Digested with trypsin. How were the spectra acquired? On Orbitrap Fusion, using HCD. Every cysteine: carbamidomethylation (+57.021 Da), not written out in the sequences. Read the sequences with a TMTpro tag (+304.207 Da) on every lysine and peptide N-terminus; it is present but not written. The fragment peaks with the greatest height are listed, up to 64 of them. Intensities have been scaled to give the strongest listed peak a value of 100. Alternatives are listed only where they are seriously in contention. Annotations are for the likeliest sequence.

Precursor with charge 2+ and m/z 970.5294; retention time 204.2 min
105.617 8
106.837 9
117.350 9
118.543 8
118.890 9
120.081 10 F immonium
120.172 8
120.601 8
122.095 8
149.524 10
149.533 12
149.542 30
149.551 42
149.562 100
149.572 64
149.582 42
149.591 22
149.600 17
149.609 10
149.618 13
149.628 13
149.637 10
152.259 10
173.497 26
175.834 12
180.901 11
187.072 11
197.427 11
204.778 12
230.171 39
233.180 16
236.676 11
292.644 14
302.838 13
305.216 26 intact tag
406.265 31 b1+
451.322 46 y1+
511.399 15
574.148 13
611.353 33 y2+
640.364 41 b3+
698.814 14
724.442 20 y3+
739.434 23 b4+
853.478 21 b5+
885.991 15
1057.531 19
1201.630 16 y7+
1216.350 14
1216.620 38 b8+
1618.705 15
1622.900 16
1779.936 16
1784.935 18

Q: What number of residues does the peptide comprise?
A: It contains 11 residues.

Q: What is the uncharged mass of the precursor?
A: 1939.044 Da, where the mass equals 2 times (m/z − 1.00728).

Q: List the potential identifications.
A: TSFVNFTDICK, probability 0.99

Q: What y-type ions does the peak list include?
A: y1, y2, y3 and y7.

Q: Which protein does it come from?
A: Eukaryotic translation initiation factor 2 subunit 2 (Eif2s2, Q99L45), residues 215 to 225.